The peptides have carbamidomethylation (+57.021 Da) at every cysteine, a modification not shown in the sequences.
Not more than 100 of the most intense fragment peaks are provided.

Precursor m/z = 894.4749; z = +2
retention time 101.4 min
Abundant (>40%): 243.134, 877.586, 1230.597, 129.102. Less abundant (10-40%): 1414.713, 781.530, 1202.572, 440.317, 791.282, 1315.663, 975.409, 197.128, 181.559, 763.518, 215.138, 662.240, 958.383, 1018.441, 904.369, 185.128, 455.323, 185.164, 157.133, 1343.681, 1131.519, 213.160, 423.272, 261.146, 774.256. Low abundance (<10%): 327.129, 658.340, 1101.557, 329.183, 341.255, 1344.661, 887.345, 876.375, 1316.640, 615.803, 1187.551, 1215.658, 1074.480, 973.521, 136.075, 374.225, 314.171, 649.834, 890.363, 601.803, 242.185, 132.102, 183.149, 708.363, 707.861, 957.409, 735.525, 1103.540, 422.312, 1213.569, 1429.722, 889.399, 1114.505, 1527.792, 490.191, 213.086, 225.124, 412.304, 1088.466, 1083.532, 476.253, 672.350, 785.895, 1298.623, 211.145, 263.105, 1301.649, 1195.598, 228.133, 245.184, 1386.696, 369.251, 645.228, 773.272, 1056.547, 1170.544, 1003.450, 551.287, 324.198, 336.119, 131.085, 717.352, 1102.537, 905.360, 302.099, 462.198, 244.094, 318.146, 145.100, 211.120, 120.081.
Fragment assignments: y1 (132.102); imm Y (136.075); a2 (185.164); b2 (213.160); y2-H2O (243.134); y2 (261.146); internal-GDE (302.099); internal-EIA (314.171); internal-PDN (327.129); internal-YGD (336.119); b3 (341.255); y3 (374.225); b4-H2O (422.312); b4 (440.317); internal-PDNY (490.191); b10++ (551.287); b11++ (615.803); internal-PDNYGD (662.240); b12++ (672.350); b13++ (707.861); b13++ 13C (708.363); b10-H2O (1083.532); b10 (1101.557); b11-NH3 (1213.569); b11 (1230.597); b12 (1343.681); b13 (1414.713); b14 (1527.792)
Candidates, best first:
1) VIKVPDNYGDEIAIEL, confident
Mods: none
Formula: C81H130N18O27
Error: -0.0 ppm
Cleavages seen: 9 of 15
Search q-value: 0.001
Measured neutral mass: 1786.935 Da
Specificity: one end was not made by the enzyme
Order not fixed by the main ion series: V1-I2, P5-D10

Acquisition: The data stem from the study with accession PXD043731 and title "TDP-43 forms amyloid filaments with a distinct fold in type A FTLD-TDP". Species sampled: Homo sapiens. Proteolytic enzyme: chymotrypsin. For these measurements the instrument was Orbitrap Eclipse and fragmentation was done by HCD.